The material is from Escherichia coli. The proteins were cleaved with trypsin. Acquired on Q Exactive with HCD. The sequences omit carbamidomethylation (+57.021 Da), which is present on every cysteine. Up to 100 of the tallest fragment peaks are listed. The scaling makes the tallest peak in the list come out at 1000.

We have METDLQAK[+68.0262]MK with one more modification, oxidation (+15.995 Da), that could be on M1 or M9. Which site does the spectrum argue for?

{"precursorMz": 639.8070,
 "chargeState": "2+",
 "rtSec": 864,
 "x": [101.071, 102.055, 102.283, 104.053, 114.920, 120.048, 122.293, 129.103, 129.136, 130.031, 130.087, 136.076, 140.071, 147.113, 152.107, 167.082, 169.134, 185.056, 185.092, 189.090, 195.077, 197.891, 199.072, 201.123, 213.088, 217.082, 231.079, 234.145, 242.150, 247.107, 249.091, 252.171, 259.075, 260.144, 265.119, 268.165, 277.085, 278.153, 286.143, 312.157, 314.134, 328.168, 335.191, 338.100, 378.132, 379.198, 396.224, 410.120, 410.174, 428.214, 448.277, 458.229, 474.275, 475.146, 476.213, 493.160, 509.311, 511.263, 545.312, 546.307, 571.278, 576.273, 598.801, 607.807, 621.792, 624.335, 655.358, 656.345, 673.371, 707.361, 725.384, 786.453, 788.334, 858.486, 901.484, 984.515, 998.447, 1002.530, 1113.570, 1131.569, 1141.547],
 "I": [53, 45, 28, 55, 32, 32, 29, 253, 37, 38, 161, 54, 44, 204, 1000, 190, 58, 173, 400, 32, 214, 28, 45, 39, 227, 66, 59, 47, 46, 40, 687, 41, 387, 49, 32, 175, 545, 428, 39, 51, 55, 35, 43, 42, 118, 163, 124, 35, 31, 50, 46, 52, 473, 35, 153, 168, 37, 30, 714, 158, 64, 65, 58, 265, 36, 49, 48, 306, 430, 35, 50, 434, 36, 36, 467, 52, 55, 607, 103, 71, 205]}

Looking at b2 at 277.085, y4 at 545.312 and y8 at 1002.530, the match is with M1, not with M9. The modification is placed on M1, which gives M[+15.9949]ETDLQAK[+68.0262]MK.

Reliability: 99%
Fragment annotation: 101.071 is imm. Q, 102.055 is imm. E, 104.053 is imm. M, 120.048 is a1, 129.103 is y1-H2O, 130.087 is y1-NH3, 147.113 is y1, 199.072 is int TD-H2O, 213.088 is b2-CH4SO, 217.082 is int TD, 242.150 is int LQ, 249.091 is a2, 259.075 is b2-H2O, 260.144 is y2-H2O, 268.165 is int AK[+68.0262], 277.085 is b2, 278.153 is y2, 314.134 is b3-CH4SO, 328.168 is int K[+68.0262]M, 378.132 is b3, 396.224 is int QAK[+68.0262], 428.214 is int DLQA, 474.275 is y3, 475.146 is b4-H2O, 493.160 is b4, 509.311 is int LQAK[+68.0262], 545.312 is y4, 607.807 is parent-CH4SO 2+, 656.345 is y5-NH3, 673.371 is y5, 786.453 is y6, 901.484 is y7, 984.515 is y8-H2O, 1002.530 is y8, 1113.570 is y9-H2O, 1131.569 is y9